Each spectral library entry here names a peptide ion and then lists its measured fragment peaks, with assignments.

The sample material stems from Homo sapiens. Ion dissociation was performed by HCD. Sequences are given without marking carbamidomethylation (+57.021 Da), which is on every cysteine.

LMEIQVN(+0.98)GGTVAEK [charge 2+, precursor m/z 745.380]
• 104.054, 11 imm(M)
• 120.081, 20
• 129.103, 14 y1-H2O
• 130.087, 5 y1-NH3
• 136.076, 7
• 137.117, 5
• 143.082, 4
• 143.119, 5 internal-VA-CO
• 147.114, 13 y1
• 169.098, 12
• 169.134, 51
• 171.113, 5 internal-VA
• 175.119, 5
• 187.071, 4
• 197.129, 15
• 201.125, 5 internal-TV
• 215.139, 16 internal-EI-CO
• 217.138, 86 a2
• 225.124, 15 internal-EI-H2O
• 233.096, 4 internal-ME-CO
• 240.134, 5
• 242.150, 32 internal-IQ
• 243.134, 16 internal-EI
• 245.132, 67 b2
• 258.146, 5 y2-H2O
• 261.091, 27 internal-ME
• 274.105, 4
• 276.157, 11 y2
• 327.167, 4
• 341.218, 4 internal-IQV
• 347.194, 25 y3
• 353.183, 13 internal-EIQ-H2O
• 371.193, 6 internal-EIQ
• 374.176, 100 b3
• 412.182, 4
• 446.260, 15 y4
• 455.237, 4
• 483.221, 5
• 487.258, 7 b4
• 502.235, 5 internal-MEIQ
• 503.128, 5
• 601.303, 4
• 612.255, 5
• 615.325, 12 b5
• 622.282, 5
• 661.352, 32 y7
• 673.706, 19
• 675.420, 4
• 758.369, 4 y8-H2O
• 776.379, 97 y8
• 791.863, 4
• 796.343, 10
• 857.410, 5
• 875.453, 58 y9
• 889.484, 16
• 891.130, 4
• 918.476, 4
• 948.390, 8
• 986.484, 44 y10-NH3
• 1003.508, 35 y10
• 1017.532, 7
• 1091.001, 5
• 1116.599, 27 y11
• 1245.619, 15 y12
Estimated probability: 0.99

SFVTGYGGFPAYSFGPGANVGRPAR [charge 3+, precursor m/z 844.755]
• 120.081, 21 imm(F)
• 129.102, 11
• 133.043, 5
• 136.076, 19 imm(Y)
• 141.102, 4 internal-PA-CO
• 143.117, 5
• 159.092, 5
• 169.097, 8 internal-PA
• 173.129, 8 internal-VT-CO
• 175.119, 16 y1
• 183.113, 5 internal-VT-H2O
• 195.113, 5
• 201.123, 18 internal-VT
• 207.113, 100 a2
• 215.139, 5
• 216.098, 6
• 226.118, 4 internal-PGA
• 235.108, 79 b2
• 240.134, 6
• 243.134, 6
• 269.161, 5
• 278.114, 5 internal-GYG
• 316.168, 5 b3-H2O
• 322.139, 5 internal-TGY
• 332.161, 5 internal-PAY
• 334.176, 12 b3
• 343.210, 15 y3
• 353.150, 4
• 375.166, 6
• 423.235, 9
• 435.223, 7 b4
• 454.208, 5
• 469.311, 6
• 474.236, 5 b5-H2O
• 526.290, 5 y11(2+)
• 565.238, 5
• 643.337, 6 y13(2+)
• 677.360, 5
• 724.874, 10 y14(2+)
• 800.403, 9 y16-NH3(2+)
• 808.918, 63 y16(2+)
• 882.445, 7 y17(2+)
• 910.962, 16 y18(2+)
• 939.473, 39 y19(2+)
• 974.464, 5
• 977.520, 7 y10-NH3
• 1021.005, 17 y20(2+)
• 1034.541, 7 y11-NH3
• 1049.517, 39 y21(2+)
• 1050.018, 54 y21(2+)+i
• 1051.573, 6 y11
• 1091.021, 7
• 1100.040, 75 y22(2+)
• 1129.548, 4
• 1149.572, 10 y23(2+)
• 1150.077, 23 y23(2+)+i
• 1181.607, 5 y12-NH3
• 1268.651, 12 y13-NH3
• 1269.637, 5
• 1285.665, 6 y13
• 1288.593, 4
• 1432.709, 5
• 1599.779, 5
• 1600.787, 7
Estimated probability: 0.99

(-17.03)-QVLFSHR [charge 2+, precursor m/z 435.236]
• 110.072, 7 imm(H)
• 112.087, 1 imm(R-NH3)
• 120.081, 49 imm(F)
• 129.103, 2
• 138.091, 1
• 147.113, 1
• 156.077, 1
• 156.593, 1
• 158.093, 3 y1-NH3
• 175.119, 31 y1
• 182.129, 19
• 183.113, 23 a2
• 185.165, 1
• 197.103, 1 internal-SH-CO
• 197.129, 1
• 200.109, 2
• 207.113, 2 internal-FS-CO
• 210.124, 7
• 211.108, 4 b2
• 225.099, 6 internal-SH
• 233.165, 12 internal-LF-CO
• 235.107, 2 internal-FS
• 252.146, 2
• 261.160, 4 internal-LF
• 264.637, 2 y4-H2O(2+)
• 273.643, 16 y4(2+)
• 277.140, 1
• 294.168, 2 y2-H2O
• 295.151, 4 y2-NH3
• 296.197, 3 a3
• 312.178, 20 y2
• 321.180, 3 y5-H2O(2+)
• 323.208, 2
• 324.192, 12 b3
• 330.185, 13 y5(2+)
• 339.178, 2 b6-H2O(2+)
• 354.156, 1 internal-FSH-H2O
• 364.172, 1
• 372.167, 2 internal-FSH
• 381.199, 4 y3-H2O
• 382.183, 5 y3-NH3
• 399.210, 100 y3
• 426.232, 2 precursor-H2O(2+)
• 426.726, 1 precursor-NH3(2+)
• 443.268, 1 a4
• 471.259, 1 b4
• 486.247, 2
• 528.269, 6 y4-H2O
• 529.254, 6 y4-NH3
• 546.279, 92 y4
• 641.351, 2 y5-H2O
• 642.339, 3 y5-NH3
• 659.363, 36 y5
• 743.441, 12
Estimated probability: 0.99

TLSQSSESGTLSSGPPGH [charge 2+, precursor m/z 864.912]
• 156.078, 17 y1
• 187.145, 80 a2
• 198.089, 6 internal-SQ-H2O
• 199.073, 7
• 213.099, 4 y2
• 215.140, 58 b2
• 216.099, 41 internal-SQ
• 270.146, 7
• 284.162, 8 b3-H2O
• 285.121, 7 internal-SQS-H2O
• 286.105, 6
• 301.188, 16
• 302.171, 11 b3
• 303.132, 21 internal-SQS
• 310.153, 21 y3
• 319.199, 7
• 407.206, 100 y4
• 412.221, 13 b4-H2O
• 430.233, 10 b4
• 464.228, 66 y5
• 499.256, 6 b5-H2O
• 500.242, 7 b5-NH3
• 501.197, 5
• 517.263, 16 b5
• 519.208, 7
• 551.259, 49 y6
• 602.272, 5
• 638.292, 75 y7
• 696.314, 6
• 697.321, 8
• 705.324, 11 y15-H2O(2+)
• 714.329, 8 y15(2+)
• 715.332, 10 b7-H2O
• 740.832, 6
• 748.839, 17 y16-H2O(2+)
• 749.336, 19 y16-NH3(2+)
• 751.379, 32 y8
• 757.845, 19 y16(2+)
• 779.828, 9
• 801.838, 16
• 841.387, 6
• 846.898, 6
• 852.427, 23 y9
• 855.910, 8 precursor-H2O(2+)
• 856.405, 18 precursor-NH3(2+)
• 859.388, 6 b9-H2O
• 868.497, 12
• 909.448, 63 y10
• 960.436, 6 b10-H2O
• 978.459, 14
• 996.480, 85 y11
• 1107.519, 12 y12-H2O
• 1125.527, 33 y12
• 1212.557, 53 y13
• 1214.575, 9
• 1263.579, 7
• 1281.584, 10 y14-H2O
• 1299.588, 86 y14
• 1322.637, 4
• 1410.639, 9
• 1427.650, 7 y15
• 1428.612, 5
• 1497.677, 6
• 1514.678, 30 y16
Estimated probability: 0.99

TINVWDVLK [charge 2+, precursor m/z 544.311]
• 110.072, 1
• 120.081, 4
• 129.102, 5 y1-H2O
• 130.086, 2 y1-NH3
• 142.123, 6
• 143.117, 6
• 147.113, 4 y1
• 159.091, 1 imm(W)
• 186.124, 8 internal-NV-CO
• 187.144, 100 a2
• 214.118, 5 internal-NV
• 215.139, 13 b2
• 228.135, 1 internal-IN
• 260.197, 3 y2
• 302.114, 4 internal-WD
• 329.181, 6 b3
• 359.265, 6 y3
• 400.196, 1 internal-NVW
• 401.180, 7 internal-VWD
• 443.235, 3
• 443.292, 1
• 474.292, 5 y4
• 498.196, 1
• 515.221, 6 internal-NVWD
• 597.266, 1
• 614.289, 3
• 660.374, 10 y5
• 759.439, 3 y6
• 760.430, 1
• 856.454, 3 y7-NH3
• 873.481, 17 y7
Estimated probability: 0.99

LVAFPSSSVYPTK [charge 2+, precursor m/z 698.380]
• 120.081, 3 imm(F)
• 129.102, 2 y1-H2O
• 136.076, 2 imm(Y)
• 147.113, 1 y1
• 185.165, 28 a2
• 191.118, 3 internal-AF-CO
• 213.160, 31 b2
• 219.114, 3 internal-AF
• 235.144, 2 internal-VY-CO
• 250.989, 1
• 263.139, 2 internal-VY
• 284.197, 40 b3
• 315.206, 2
• 318.183, 3 internal-VAF
• 332.197, 2
• 345.213, 10 y3
• 360.187, 2
• 360.229, 2
• 370.170, 1
• 386.243, 3
• 388.182, 2
• 403.271, 20 a4
• 431.266, 13 b4
• 479.258, 1
• 483.251, 24 y9(2+)
• 508.279, 6 y4
• 556.786, 13 y10(2+)
• 592.305, 1 y11(2+)
• 621.288, 2 internal-PSSSVY
• 644.329, 2
• 646.313, 1
• 646.826, 1
• 660.349, 2
• 686.338, 2
• 689.357, 2
• 692.342, 3
• 717.352, 2
• 717.853, 2
• 767.877, 5
• 768.379, 8
• 781.408, 2 y7
• 824.414, 2
• 824.922, 3
• 852.929, 14
• 853.431, 19
• 868.447, 4 y8
• 902.964, 2
• 920.465, 4
• 921.482, 2
• 922.483, 5
• 930.969, 2
• 931.479, 3
• 935.399, 1
• 939.911, 1
• 947.483, 2 y9-H2O
• 965.495, 100 y9
• 974.989, 2
• 1036.453, 2
• 1051.548, 2 b10
• 1112.562, 15 y10
• 1183.600, 39 y11
Estimated probability: 0.99